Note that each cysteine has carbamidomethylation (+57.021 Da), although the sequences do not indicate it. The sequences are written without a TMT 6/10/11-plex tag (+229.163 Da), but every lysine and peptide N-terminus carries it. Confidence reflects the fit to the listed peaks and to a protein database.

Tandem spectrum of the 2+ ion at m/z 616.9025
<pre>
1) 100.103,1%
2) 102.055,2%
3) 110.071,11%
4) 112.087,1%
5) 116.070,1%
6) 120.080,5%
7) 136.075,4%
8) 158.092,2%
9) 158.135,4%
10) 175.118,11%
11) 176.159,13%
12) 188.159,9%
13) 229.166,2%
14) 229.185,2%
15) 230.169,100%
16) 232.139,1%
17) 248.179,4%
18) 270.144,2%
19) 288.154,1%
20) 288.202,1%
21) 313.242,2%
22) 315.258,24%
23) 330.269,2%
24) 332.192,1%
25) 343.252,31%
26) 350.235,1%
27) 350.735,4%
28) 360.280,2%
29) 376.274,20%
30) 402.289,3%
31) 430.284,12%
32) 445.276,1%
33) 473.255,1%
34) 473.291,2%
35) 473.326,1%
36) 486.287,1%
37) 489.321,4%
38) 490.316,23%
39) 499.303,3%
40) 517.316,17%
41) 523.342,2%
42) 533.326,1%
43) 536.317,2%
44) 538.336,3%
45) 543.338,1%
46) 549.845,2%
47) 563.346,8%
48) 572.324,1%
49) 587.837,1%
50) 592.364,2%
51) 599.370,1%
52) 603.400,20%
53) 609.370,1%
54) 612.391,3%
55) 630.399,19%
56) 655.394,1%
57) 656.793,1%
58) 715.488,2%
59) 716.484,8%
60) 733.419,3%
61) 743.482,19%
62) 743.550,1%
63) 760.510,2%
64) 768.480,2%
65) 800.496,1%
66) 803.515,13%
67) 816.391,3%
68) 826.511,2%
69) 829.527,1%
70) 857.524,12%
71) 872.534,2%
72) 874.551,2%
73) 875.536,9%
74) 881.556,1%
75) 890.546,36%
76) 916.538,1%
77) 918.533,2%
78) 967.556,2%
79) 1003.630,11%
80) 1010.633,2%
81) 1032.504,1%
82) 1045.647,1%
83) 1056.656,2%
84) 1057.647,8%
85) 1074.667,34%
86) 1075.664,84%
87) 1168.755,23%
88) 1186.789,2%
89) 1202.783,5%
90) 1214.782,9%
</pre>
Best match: LSSLLNK 0.99
PTMs: only the fixed ones | Share of listed intensity explained: 53% | Bond coverage: 6 of 6 | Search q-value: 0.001 | Taxon: Nematostella vectensis | Measured neutral mass: 1231.790 Da
Fragment annotation:
230.169,cleaved tag
890.546,y6
343.252,b1
315.258,a1
490.316,y2
603.400,y3
376.274,y1
743.482,b5
630.399,b4
517.316,b3
803.515,y5
430.284,b2
857.524,b6
716.484,y4
489.321,a3
402.289,a2
612.391,b4-H2O
499.303,b3-H2O
872.534,y6-H2O
473.291,y2-NH3
270.144,internal SSL-H2O
715.488,a5
350.235,y4-NH3^2
829.527,a6
288.154,internal SSL

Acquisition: The analysed material came from Nematostella vectensis. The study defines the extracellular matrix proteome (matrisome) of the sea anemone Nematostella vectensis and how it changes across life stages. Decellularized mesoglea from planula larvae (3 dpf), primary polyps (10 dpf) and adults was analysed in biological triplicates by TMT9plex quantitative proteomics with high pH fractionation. Sample conditions: material: decellularized mesoglea (extracellular matrix). Protease for the digest: trypsin. These spectra were measured on Q Exactive.